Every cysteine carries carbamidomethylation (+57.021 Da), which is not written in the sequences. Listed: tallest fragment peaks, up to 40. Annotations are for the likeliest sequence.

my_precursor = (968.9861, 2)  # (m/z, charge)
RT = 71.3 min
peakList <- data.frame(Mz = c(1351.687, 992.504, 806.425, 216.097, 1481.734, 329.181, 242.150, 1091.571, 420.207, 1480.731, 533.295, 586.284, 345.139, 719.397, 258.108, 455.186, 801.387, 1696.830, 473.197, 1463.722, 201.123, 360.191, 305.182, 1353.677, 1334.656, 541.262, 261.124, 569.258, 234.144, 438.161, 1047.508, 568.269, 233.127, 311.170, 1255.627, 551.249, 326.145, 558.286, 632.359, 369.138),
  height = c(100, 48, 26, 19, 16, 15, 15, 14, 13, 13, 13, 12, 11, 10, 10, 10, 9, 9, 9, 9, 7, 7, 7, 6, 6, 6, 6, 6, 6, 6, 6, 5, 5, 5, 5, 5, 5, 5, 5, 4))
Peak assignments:
201.123 int IS
216.097 int SQ
233.127 int PY-CO
234.144 y2
242.150 b3
258.108 int QE
261.124 int PY
305.182 y3
311.170 b4-H2O
329.181 b4
345.139 int SQE
360.191 int PYV
420.207 y4
533.295 y5
558.286 a6
568.269 b6-H2O
569.258 b6-NH3
586.284 b6
632.359 y6
719.397 y7
806.425 y8
992.504 y9
1091.571 y10
1334.656 y12-NH3
1351.687 y12
1480.731 y13
1481.734 y13 isotope
Top hit: GAISQEPYVWSSVIDASK (99%)
Modifications: none
Formula: C87H133N21O29
Calculated monoisotopic mass: 1935.9578 Da
Precursor error: -0.1 ppm
Backbone bonds with an ion: 13 of 17
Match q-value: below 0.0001
Species: Sordaria macrospora
Neutral mass: 1935.958 Da

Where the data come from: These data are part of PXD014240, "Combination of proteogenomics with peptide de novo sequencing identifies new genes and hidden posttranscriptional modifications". The material is from Sordaria macrospora. Recorded for this sample: strain: R19027 (wild type); genotype: wild type; genome: PRJNA391581; material: mycelium; time: 7 days; medium: BMM liquid medium; method: trypsin digestion, pH 8. The digesting enzyme was trypsin.